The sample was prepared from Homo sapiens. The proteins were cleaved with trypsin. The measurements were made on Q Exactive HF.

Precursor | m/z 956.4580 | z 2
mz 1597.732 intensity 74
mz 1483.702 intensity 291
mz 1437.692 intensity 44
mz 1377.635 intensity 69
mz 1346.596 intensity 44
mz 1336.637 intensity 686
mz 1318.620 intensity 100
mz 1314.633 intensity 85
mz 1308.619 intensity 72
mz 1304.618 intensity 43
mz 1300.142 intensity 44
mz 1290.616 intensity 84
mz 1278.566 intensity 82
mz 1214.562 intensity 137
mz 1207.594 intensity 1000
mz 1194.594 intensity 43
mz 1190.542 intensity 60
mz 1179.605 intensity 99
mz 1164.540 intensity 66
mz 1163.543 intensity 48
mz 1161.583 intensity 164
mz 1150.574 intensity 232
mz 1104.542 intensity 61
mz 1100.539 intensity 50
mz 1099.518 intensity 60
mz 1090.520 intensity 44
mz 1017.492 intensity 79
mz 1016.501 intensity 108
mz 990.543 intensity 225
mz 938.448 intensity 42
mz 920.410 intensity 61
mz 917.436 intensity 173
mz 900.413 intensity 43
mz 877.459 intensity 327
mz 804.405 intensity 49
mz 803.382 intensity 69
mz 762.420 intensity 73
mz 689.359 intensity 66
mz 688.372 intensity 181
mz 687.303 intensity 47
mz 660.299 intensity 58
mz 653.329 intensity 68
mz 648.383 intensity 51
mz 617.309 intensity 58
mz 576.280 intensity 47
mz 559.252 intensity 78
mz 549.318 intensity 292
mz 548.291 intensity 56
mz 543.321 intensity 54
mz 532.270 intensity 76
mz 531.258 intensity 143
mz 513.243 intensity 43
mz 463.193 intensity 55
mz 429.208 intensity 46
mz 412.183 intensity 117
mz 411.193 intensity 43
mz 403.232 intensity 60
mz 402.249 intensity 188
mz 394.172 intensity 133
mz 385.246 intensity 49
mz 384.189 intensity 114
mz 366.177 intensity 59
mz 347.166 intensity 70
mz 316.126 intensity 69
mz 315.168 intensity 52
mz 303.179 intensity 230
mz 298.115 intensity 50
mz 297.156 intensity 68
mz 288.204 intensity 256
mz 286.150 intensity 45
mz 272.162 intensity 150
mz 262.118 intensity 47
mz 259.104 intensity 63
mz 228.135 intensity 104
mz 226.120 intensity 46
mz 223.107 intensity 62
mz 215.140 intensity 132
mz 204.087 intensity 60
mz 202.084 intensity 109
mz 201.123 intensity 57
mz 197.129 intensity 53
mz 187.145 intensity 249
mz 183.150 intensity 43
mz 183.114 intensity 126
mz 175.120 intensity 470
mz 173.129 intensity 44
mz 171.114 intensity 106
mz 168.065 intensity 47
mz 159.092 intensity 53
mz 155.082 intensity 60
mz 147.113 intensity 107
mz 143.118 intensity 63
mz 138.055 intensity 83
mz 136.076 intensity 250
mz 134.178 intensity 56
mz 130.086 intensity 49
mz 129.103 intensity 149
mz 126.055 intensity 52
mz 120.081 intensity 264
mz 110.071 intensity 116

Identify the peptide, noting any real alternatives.
LGGSNFEGC(+57.02)IS(+27.99)NVFVQR (90%)

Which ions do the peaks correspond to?
1207.594: y10; 1336.637: y11; 175.120: y1; 877.459: y7; 549.318: y4; 1483.702: y12; 120.081: immonium F; 1150.574: y9; 303.179: y2; 990.543: y8; 402.249: y3; 412.183: b5-17; 202.084: internal SN; 171.114: b2; 228.135: b3; 1318.620: y11-18; 559.252: b6-17; 1597.732: y13; 762.420: y6; 316.126: internal GGSN; 297.156: b4-18; 143.118: a2; 259.104: internal GSN; 315.168: b4; 648.383: y5; 262.118: internal NF; 576.280: b6; 429.208: b5; 286.150: y2-17

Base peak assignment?
The signal at m/z 1207.594 corresponds to y10, namely the last 10 residues (GCISNVFVQR), charge 1+.

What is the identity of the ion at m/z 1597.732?
Identity of m/z 1597.732: y13 - the last 13 residues (NFEGCISNVFVQR), charge 1+.

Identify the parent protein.
Laminin subunit alpha-3 (LAMA3, Q16787), residues 2887 to 2903.